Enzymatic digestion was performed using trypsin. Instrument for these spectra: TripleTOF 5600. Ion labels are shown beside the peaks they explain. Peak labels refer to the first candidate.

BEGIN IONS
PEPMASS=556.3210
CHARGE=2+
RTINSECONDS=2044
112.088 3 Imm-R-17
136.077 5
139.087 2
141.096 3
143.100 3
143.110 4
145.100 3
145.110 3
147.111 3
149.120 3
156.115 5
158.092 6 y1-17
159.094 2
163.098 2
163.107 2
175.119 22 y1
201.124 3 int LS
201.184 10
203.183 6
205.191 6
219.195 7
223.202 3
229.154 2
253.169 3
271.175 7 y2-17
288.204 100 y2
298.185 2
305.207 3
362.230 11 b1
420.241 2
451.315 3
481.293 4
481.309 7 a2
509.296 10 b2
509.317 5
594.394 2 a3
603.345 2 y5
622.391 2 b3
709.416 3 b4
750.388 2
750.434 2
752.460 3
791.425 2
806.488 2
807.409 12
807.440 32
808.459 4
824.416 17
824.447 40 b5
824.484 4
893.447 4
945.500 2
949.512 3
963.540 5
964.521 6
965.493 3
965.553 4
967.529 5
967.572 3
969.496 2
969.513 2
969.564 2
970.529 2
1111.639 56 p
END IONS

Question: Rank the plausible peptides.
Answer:
1) [iTRAQ8plex]-GFLSDLR: 98%

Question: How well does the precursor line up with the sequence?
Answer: Compared with the calculated m/z (556.3243), the error amounts to -5.9 ppm.

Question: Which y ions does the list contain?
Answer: y1, y2 and y5.